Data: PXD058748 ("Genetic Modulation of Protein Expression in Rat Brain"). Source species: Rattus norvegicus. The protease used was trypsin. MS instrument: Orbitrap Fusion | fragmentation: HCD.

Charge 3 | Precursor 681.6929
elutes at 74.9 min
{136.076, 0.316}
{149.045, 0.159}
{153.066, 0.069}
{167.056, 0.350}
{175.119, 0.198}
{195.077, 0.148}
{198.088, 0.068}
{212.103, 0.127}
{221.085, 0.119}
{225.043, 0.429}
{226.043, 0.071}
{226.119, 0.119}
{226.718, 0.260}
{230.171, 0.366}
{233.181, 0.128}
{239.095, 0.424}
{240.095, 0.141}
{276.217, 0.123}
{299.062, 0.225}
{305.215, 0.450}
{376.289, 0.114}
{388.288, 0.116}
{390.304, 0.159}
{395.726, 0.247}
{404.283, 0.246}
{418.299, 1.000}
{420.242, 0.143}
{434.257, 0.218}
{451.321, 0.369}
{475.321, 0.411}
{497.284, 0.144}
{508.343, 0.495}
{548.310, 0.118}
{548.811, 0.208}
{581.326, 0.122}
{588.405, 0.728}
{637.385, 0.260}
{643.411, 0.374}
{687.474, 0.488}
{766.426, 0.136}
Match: [+304.2071]-LPQM[+15.9949]ETEGAEEGK[+304.2071]
Est. probability: 0.99
Modified residues: a TMTpro tag on the N-terminus, oxidation on M4 and a TMTpro tag on K13 | Chemical formula: C74[13C]14H145N17[15N]4O31S | Monoisotopic mass: 2042.0487 Da | Explained intensity: 31% | Bond coverage: 6 of 12 | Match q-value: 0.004 | Organism: Rattus norvegicus | Stretches of unproven order: P2-Q3, M4-A9
Fragment matches: cleaved tag 305.215, a1 390.304, b1 418.299, y1 451.321, y2 508.343, y3 637.385, b3 643.411, y4 766.426